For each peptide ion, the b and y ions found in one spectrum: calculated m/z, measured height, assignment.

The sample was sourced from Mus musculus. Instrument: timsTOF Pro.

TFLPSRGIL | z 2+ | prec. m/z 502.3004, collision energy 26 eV
362.207 11 b3
458.309 3 y4
545.341 11 y5
546.292 4 b5
642.393 100 y6
755.477 40 y7
759.415 1 b7
872.499 5 b8
902.546 3 y8

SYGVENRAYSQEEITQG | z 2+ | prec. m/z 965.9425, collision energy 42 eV
305.146 36 y3
407.193 100 b4
418.230 49 y4
536.235 63 b5
547.272 96 y5
676.315 86 y6
806.379 78 b7
877.416 72 b8
891.405 29 y8
1040.480 69 b9

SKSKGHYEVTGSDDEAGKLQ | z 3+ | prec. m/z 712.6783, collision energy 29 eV
303.166 43 b3
394.706 46 b7++
431.261 57 b4
445.277 9 y4
459.227 43 b8++
508.762 50 b9++
510.236 100 y10++
516.314 49 y5
559.285 76 b10++
560.759 78 y11++
587.796 64 b11++
625.342 52 b6
631.312 86 b12++
645.357 56 y6
688.826 51 b13++
746.339 39 b14++
756.347 38 y14++
760.384 31 y7
788.405 17 b7
810.860 59 b15++
846.379 54 b16++
853.387 46 y16++
875.411 46 y8
917.434 35 y17++
917.448 28 b8
938.937 32 b18++
960.950 55 y18++
962.443 35 y9
995.479 67 b19++
1016.516 35 b9
1019.464 54 y10

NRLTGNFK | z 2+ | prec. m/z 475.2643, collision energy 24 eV
465.246 50 y4
485.283 14 b4
542.305 99 b5
566.293 55 y5
656.347 66 b6
679.377 100 y6
803.416 92 b7

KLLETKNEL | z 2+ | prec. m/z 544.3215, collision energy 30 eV
355.270 40 b3
375.187 37 y3
484.313 39 b4
503.282 49 y4
585.361 48 b5
604.330 96 y5
713.456 34 b6
733.373 68 y6
827.499 36 b7
846.457 100 y7
956.541 29 b8
959.541 20 y8

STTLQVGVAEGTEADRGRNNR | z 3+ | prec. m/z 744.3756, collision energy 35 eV
403.219 80 b4
531.277 32 b5
623.306 37 y11++
630.346 31 b6
687.367 28 b7
687.827 69 y12++
723.346 59 y13++
772.880 34 y14++
801.391 43 y15++
850.925 100 y16++
914.954 61 y17++
914.961 43 b18++
971.496 53 y18++
971.982 64 b19++
1022.020 41 y19++

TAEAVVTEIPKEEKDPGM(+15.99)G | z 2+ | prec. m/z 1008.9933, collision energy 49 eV
373.172 82 b4
377.149 87 y4
472.240 68 b5
492.176 62 y5
571.309 49 b6
620.271 34 y6
672.356 42 b7
749.313 54 y7
801.399 100 b8
878.356 22 y8
914.483 46 b9
1011.536 24 b10
1103.504 10 y10

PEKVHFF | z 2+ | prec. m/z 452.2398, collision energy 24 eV
313.155 34 y2
355.198 38 b3
450.214 43 y3
454.266 23 b4
549.282 32 y4
591.325 46 b5
677.377 50 y5
738.393 35 b6
806.420 100 y6

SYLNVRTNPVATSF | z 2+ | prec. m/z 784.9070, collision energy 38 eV
354.166 73 y3
364.187 76 b3
425.203 100 y4
478.230 63 b4
577.298 10 b5
621.324 69 y6
733.399 35 b6
834.447 39 b7
948.490 53 b8
992.516 24 y9
1045.542 57 b9
1091.584 40 y10

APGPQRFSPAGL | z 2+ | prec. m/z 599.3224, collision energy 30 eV
357.213 100 y4
444.245 38 y5
451.230 34 b5
591.314 46 y6
747.415 24 y7
754.399 27 b7
841.432 52 b8
875.473 23 y8
972.526 42 y9
1009.521 13 b10
1029.548 44 y10
1066.543 48 b11

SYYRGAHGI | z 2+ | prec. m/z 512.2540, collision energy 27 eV
326.182 38 y3
414.166 13 b3
454.241 17 y5
570.267 19 b4
610.342 14 y6
627.289 17 b5
698.326 100 b6
773.405 74 y7
835.385 36 b7
892.406 23 b8
936.469 14 y8

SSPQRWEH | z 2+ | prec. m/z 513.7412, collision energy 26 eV
471.199 41 y3
556.284 10 b5
627.300 20 y4
742.363 58 b6
755.358 77 y5
852.411 100 y6
871.406 96 b7

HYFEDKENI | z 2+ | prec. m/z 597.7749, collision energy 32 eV
301.130 73 b2
375.187 16 y3
448.198 23 b3
503.282 74 y4
577.241 31 b4
618.309 27 y5
692.267 59 b5
747.352 34 y6
820.362 24 b6
894.420 100 y7
949.405 24 b7
1057.484 33 y8
1063.448 7 b8

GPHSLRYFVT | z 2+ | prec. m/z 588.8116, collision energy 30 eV
379.172 61 b4
492.257 45 b5
529.266 68 y4
648.358 74 b6
685.367 67 y5
798.451 43 y6
811.421 85 b7
885.483 68 y7
958.489 48 b8
1022.542 100 y8
1057.558 42 b9